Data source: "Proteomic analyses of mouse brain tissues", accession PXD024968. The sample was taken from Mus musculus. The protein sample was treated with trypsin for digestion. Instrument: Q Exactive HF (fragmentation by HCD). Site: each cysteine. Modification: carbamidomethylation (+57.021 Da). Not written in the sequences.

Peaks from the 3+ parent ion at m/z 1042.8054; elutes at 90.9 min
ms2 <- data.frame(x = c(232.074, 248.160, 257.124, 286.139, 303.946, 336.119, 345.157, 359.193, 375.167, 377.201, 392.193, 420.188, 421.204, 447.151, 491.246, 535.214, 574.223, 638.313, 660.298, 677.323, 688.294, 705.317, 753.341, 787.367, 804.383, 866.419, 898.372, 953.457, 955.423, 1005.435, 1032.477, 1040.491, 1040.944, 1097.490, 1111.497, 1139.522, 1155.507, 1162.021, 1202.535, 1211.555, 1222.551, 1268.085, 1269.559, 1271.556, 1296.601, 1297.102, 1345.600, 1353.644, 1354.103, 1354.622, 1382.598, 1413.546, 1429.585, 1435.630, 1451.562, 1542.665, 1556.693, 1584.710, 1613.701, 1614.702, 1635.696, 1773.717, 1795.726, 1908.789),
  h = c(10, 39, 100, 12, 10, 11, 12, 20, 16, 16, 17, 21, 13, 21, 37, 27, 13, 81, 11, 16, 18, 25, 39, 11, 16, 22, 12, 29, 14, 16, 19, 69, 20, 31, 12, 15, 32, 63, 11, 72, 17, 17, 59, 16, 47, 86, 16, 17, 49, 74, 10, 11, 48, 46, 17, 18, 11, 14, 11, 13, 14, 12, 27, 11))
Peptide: unidentified
Neutral mass: 3125.394 Da